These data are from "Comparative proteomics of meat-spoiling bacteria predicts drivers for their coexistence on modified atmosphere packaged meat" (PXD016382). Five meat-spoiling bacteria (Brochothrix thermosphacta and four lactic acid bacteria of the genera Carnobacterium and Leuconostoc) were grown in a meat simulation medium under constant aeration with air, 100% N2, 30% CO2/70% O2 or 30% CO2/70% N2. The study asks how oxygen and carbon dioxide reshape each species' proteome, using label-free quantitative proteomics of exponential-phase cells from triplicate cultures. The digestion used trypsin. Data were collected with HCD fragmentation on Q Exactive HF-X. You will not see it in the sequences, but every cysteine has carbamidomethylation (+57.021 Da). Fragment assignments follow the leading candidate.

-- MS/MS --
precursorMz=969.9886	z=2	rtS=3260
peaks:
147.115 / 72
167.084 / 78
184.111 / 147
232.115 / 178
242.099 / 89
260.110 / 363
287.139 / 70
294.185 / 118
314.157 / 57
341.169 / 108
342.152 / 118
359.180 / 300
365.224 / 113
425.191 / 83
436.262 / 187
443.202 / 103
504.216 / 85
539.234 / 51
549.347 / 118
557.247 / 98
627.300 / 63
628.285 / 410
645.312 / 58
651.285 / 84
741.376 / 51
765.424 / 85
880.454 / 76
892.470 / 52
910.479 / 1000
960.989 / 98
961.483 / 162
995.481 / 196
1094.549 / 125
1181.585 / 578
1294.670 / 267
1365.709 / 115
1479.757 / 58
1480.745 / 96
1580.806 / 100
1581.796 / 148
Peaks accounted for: y1 (147.115), a2 (232.115), b2-H2O (242.099), b2 (260.110), int(TNA) (287.139), y2 (294.185), b3-H2O (341.169), b3-NH3 (342.152), b3 (359.180), y3 (365.224), y4 (436.262), b4-NH3 (443.202), y5 (549.347), b5-NH3 (557.247), b6-H2O (627.300), b6-NH3 (628.285), b6 (645.312), b7-NH3 (741.376), y7 (765.424), y8 (880.454), prec-H2O^2+ (960.989), prec-NH3^2+ (961.483), y9 (995.481), y10 (1094.549), y11 (1181.585), y12 (1294.670), y13 (1365.709), y14 (1479.757), y15 (1580.806), y15 M+1 (1581.796)
Top candidate: QMVTNAISVDDTDIAAFK
Confidence: very strong
Also possible: nothing close
Mods: none
Chemical formula: C83H135N21O30S
Mass error: +11.4 ppm
Intensity explained: 73%
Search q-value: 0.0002
Protein's organism: Brochothrix thermosphacta
Precursor neutral mass: 1937.963 Da